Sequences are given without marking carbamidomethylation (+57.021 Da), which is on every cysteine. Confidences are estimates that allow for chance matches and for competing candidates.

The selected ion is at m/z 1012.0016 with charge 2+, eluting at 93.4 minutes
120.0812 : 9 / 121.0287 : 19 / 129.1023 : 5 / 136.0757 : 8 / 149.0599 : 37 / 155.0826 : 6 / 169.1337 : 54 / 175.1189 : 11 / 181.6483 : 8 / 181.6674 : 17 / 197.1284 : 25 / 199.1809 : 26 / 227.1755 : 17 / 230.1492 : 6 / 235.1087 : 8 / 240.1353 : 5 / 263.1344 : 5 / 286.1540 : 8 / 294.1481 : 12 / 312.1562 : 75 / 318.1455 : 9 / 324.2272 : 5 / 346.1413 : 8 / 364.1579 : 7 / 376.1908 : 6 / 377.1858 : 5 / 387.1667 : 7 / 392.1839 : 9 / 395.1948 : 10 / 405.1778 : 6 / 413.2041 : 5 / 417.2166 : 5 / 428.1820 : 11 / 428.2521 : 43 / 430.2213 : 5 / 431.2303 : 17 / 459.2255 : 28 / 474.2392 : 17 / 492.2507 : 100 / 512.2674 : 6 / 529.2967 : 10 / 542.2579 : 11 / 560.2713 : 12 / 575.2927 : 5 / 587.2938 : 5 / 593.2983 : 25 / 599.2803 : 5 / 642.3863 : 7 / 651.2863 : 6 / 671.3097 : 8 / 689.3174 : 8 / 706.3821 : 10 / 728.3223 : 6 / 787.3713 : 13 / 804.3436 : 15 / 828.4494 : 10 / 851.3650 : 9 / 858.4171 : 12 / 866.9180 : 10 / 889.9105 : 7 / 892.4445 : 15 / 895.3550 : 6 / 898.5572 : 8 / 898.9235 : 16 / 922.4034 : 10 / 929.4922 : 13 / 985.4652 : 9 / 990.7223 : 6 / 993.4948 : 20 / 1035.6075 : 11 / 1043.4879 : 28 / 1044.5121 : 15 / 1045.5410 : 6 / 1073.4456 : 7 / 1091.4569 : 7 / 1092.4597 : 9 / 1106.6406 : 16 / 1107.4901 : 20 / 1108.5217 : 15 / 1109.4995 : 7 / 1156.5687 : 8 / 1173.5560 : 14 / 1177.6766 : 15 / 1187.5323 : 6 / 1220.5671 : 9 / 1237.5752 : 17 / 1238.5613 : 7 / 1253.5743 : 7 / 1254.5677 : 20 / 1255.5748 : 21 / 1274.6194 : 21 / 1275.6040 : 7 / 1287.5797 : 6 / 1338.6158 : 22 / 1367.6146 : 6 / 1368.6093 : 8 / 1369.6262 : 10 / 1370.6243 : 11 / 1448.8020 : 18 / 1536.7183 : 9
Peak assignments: y2 +M[+15.9949]K (294.1481); y3 +T (395.1948); y4 +P (492.2507); y5 +T (593.2983); y6 +L (706.3821); y8 +GE (892.4445); y9 +T (993.4948); y10 +D (1108.5217); y11 +E (1237.5752); y12 +T (1338.6158); y16++ (898.9235); b2 +IL (227.1755); b3 +P (324.2272); y1-H2O (129.1023); y2-CH4SO (230.1492); y3-H2O (377.1858); y4-CH4SO (428.2521); y4-H2O (474.2392); y5-CH4SO (529.2967); y5-H2O (575.2927); y6-CH4SO (642.3863); y8-CH4SO (828.4494); y9-CH4SO (929.4922); y12-CH4SO (1274.6194); y14-CH4SO (1536.7183); y16-CH4SO++ (866.9180); y16-H2O++ (889.9105); a2 (199.1809); internal PVD (312.1562); internal PTM[+15.9949] (346.1413); internal PVDF (459.2255); internal PVDFT (560.2713); internal PVDFTE (689.3174); F immonium (120.0812)
Rank 1: ILPVDFTEDTGELTPTM[+15.9949]K
Confidence: confident
Theoretical neutral mass: 2021.9867 Da | Bond coverage: 12 of 17 | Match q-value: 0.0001 | Taxon: Mycobacterium tuberculosis | Neutral mass: 2021.989 Da

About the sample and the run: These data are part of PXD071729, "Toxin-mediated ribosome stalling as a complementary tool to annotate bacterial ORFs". The biological material was derived from Mycobacterium tuberculosis H37Rv. The digestion used trypsin. Instrument | Orbitrap Eclipse.